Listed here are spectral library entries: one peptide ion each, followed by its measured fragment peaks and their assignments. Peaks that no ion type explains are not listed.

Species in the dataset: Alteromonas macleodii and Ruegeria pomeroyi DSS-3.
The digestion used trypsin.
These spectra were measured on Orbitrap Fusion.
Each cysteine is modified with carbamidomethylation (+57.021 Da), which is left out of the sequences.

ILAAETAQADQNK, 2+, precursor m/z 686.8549
173.092 3 int(TA)
185.128 11 int(LA)
199.180 100 a2
201.087 6 int(AE)
227.175 82 b2
244.093 3 int(DQ)
256.165 7 int(LAA)
261.156 11 y2
272.124 8 int(AAE)
298.212 35 b3
302.135 3 int(AET)
315.129 3 int(QAD)
369.249 6 b4
371.201 7 y3-H2O
372.187 20 y3-NH3
373.174 3 int(AAET)
385.208 7 int(LAAE)
389.214 13 y3
487.214 6 y4-NH3
504.240 23 y4
575.276 25 y5
703.336 18 y6
774.371 23 y7
875.420 48 y8
986.454 8 y9-H2O
1004.462 21 y9
1075.492 26 y10
1128.518 3 y11-H2O
1146.536 56 y11
1259.618 6 y12
Confidence: 99%

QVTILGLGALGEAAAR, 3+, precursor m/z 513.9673
157.133 2 int(AL-CO)
158.092 6 y1-NH3
159.076 2 int(GE-CO)
171.113 7 int(LG)
173.129 3 int(VT-CO)
175.119 25 y1
183.112 7 int(VT-H2O)
185.128 4 int(AL)
187.071 12 int(GE)
187.144 4 int(TI-CO)
197.128 3 int(TI-H2O)
200.139 6 a2
201.123 5 int(VT)
214.118 2 int(AAA)
215.139 6 int(TI)
228.133 12 b2
229.131 5 y2-NH3
242.150 3 int(LGA)
246.155 7 y2
258.108 5 int(GEA)
272.122 3 int(EAA)
299.171 6 int(GLGA)
300.163 2 y3-NH3
311.171 6 b3-H2O
317.194 8 y3
329.186 7 b3
343.158 2 int(EAAA)
388.229 29 y4
424.254 6 b4-H2O
425.240 2 b4-NH3
442.266 2 b4
517.272 18 y5
537.337 2 b5-H2O
555.350 3 b5
574.293 100 y6
594.359 13 b6-H2O
612.372 13 b6
687.373 22 y7
764.465 7 b8-H2O
765.458 5 b8-NH3
782.474 7 b8
815.439 9 y9
835.497 3 b9-H2O
Confidence: 99%